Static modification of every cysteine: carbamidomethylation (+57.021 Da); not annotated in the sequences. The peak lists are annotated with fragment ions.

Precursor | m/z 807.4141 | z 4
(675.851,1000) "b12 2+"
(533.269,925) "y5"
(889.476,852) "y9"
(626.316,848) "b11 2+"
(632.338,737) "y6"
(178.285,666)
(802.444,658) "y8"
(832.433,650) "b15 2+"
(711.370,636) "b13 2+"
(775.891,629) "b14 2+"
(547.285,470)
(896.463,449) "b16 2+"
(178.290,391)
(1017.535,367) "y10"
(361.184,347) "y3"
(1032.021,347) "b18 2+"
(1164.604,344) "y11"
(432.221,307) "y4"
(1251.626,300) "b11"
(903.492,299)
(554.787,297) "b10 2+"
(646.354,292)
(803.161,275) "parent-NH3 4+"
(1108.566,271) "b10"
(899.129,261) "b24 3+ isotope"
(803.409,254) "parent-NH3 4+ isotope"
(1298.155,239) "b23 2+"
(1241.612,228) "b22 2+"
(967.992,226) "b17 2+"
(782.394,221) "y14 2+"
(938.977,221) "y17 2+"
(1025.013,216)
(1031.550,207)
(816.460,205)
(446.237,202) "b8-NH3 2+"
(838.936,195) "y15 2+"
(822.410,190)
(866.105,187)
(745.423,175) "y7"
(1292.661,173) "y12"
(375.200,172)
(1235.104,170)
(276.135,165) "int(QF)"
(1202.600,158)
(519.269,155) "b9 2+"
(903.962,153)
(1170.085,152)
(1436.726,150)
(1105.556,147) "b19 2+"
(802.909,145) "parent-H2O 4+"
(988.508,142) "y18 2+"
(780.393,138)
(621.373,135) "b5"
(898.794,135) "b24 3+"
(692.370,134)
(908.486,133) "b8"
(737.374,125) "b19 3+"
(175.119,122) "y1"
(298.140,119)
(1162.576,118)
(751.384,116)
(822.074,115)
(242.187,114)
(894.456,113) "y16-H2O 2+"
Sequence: KHEIISEAEAE[Methyl]VAEIQE[Methyl]QFQSGLVTAGER - 0.90
Mass error: +3.7 ppm
Share of listed intensity explained: 74%
Cleavages seen: 21 of 28
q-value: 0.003
Protein match: DNA-directed RNA polymerase subunit beta' (rpoC, P0A8T8)
Position in protein: 650-678
Precursor neutral mass: 3225.627 Da

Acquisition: The analysed material came from Escherichia coli. Experimental condition: fraction: peptide SEC fraction 6. Enzyme: trypsin. Note that the data were acquired on Orbitrap Fusion Lumos with HCD fragmentation.